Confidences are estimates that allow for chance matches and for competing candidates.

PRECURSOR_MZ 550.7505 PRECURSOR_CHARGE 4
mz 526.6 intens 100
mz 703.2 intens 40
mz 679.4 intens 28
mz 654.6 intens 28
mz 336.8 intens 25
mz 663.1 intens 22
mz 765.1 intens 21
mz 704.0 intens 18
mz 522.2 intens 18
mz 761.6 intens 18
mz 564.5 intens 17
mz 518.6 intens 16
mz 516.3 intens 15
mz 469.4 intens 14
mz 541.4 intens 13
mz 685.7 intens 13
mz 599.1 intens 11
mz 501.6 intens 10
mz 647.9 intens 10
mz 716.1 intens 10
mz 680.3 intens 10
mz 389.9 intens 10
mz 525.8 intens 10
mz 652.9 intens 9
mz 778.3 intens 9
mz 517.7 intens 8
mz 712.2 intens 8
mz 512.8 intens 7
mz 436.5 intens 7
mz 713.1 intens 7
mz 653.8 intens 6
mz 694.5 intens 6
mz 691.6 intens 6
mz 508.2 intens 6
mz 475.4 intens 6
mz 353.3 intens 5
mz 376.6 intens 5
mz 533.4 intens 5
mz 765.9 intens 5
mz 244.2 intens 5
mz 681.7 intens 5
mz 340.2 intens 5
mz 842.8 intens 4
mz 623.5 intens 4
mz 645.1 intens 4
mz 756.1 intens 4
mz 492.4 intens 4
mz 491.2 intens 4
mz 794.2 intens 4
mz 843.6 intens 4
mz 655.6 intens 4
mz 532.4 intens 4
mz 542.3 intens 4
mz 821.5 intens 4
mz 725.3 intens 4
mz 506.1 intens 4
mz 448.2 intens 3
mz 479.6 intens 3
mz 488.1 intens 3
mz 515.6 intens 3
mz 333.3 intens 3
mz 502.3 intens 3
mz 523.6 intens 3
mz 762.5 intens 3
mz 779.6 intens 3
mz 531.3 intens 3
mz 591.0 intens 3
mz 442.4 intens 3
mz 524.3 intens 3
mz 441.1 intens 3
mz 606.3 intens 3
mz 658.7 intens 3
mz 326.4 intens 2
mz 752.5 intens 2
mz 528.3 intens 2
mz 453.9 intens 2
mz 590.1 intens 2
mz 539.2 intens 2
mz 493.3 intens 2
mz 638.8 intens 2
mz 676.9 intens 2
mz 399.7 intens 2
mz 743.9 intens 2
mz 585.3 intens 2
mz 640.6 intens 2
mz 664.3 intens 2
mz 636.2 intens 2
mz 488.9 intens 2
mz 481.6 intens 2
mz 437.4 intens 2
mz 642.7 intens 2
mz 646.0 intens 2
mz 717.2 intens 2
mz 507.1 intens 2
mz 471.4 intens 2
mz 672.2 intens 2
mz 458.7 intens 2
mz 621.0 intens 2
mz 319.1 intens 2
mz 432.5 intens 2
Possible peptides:
- RPVYYVQS[Phospho]PSRDSHDGEK, very likely, 95%
Modifications: phosphorylation on S8 | Precursor error: -0.8 ppm | Share of listed intensity explained: 48% | Backbone bonds with an ion: 8 of 17 | Stretches of unproven order: R1-V3, P9-D12, S13-H14, D15-K18
Annotated peaks: y4 (448.2), y6 2+ (336.8), y10 2+ (564.5), y11 2+ (647.9), y13 2+ (761.6), b3 (353.3), b4 (516.3), b5 (679.4), b6 (778.3), b6 2+ (389.9), b12 2+ (765.1), y11-H3PO4 2+ (599.1), y12-H3PO4 2+ (663.1), b12-H3PO4 2+ (716.1), y12-H2O 2+ or y12-NH3 2+ (703.2), y12 2+ or y13-H3PO4 2+ (712.2), p-H3PO4 4+ (526.6), b5 13C (680.3)

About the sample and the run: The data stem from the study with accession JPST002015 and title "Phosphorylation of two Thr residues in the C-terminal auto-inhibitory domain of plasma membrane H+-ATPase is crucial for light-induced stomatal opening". Source organism: Arabidopsis thaliana. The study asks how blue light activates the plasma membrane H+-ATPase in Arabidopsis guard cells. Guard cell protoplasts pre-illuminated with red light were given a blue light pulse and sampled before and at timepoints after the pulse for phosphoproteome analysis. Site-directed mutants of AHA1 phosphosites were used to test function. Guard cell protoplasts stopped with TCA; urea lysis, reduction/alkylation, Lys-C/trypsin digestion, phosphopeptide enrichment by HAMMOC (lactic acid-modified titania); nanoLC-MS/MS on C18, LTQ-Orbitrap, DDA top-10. Experimental condition: material: guard cell protoplasts; extract: phosphopeptides (HAMMOC enrichment). The digesting enzyme was trypsin. Data were collected on LTQ Orbitrap. Fragment m/z values are accurate only to about 0.5.